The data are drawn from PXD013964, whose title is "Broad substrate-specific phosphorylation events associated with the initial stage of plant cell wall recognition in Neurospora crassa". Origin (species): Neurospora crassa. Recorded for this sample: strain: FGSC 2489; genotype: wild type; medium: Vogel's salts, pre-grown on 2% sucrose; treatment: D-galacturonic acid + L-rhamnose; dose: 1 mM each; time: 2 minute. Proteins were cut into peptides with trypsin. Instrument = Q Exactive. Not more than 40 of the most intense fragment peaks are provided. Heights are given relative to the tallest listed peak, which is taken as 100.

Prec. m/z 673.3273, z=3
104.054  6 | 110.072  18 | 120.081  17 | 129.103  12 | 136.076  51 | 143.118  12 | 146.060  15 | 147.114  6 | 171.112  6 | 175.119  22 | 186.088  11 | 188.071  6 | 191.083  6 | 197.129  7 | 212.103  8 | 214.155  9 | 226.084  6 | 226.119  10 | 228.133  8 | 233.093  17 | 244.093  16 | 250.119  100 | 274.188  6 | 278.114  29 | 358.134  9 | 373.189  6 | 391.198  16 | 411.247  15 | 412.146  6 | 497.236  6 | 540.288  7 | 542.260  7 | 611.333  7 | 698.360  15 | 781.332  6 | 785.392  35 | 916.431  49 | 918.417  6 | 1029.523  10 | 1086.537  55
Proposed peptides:
1. NYIANENIGIMSSAEHVR, probability 99%
Calculated monoisotopic mass: 2016.9687 Da; Bond coverage: 12 of 17; Taxon: Neurospora crassa
Ion assignments: imm M 104.054; imm H 110.072; imm Y 136.076; internal-IG-CO 143.118; internal-IG 171.112; y1 175.119; internal-AN 186.088; internal-NE-H2O 226.084; internal-NI 228.133; internal-NE 244.093; a2 250.119; y2 274.188; b2 278.114; internal-NEN 358.134; b3-H2O 373.189; b3 391.198; y3 411.247; y4 540.288; y5 611.333; y6 698.360; y7 785.392; y8 916.431; y9 1029.523; y10 1086.537